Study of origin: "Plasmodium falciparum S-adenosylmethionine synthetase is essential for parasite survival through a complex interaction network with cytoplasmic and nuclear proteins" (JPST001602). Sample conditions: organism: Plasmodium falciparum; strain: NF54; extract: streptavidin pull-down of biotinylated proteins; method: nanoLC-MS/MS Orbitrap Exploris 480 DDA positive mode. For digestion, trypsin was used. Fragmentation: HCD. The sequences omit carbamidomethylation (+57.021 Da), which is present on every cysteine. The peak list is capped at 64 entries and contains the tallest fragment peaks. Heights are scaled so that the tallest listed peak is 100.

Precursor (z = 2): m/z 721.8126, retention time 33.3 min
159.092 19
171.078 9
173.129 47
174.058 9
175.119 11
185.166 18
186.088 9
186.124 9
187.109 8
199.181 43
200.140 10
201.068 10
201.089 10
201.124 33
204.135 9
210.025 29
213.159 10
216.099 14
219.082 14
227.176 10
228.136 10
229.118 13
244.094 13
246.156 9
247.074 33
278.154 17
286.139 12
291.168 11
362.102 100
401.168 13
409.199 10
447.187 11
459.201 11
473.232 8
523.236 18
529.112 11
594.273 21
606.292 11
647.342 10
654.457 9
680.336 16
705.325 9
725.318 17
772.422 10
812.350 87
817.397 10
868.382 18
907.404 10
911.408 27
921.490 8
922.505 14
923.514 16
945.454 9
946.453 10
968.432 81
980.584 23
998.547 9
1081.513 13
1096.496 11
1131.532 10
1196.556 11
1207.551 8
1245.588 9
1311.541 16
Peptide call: MDDLGVSMANMMK, probability 99%
Modifications: none
Chemical formula: C57H99N15O20S4
Error: +2.3 ppm
Explained intensity: 42%
Bond coverage: 10 of 12
Observed mass: 1441.611 Da
Assigned peaks: y2+ = 278.154 | y3+ = 409.199 | y4+ = 523.236 | y5+ = 594.273 | y6+ = 725.318 | y7+ = 812.350 | y8+ = 911.408 | y9+ = 968.432 | y10+ = 1081.513 | y11+ = 1196.556 | b2+ = 247.074 | b3+ = 362.102 | a2+ = 219.082 | int. DLG = 286.139 | int. DDLG = 401.168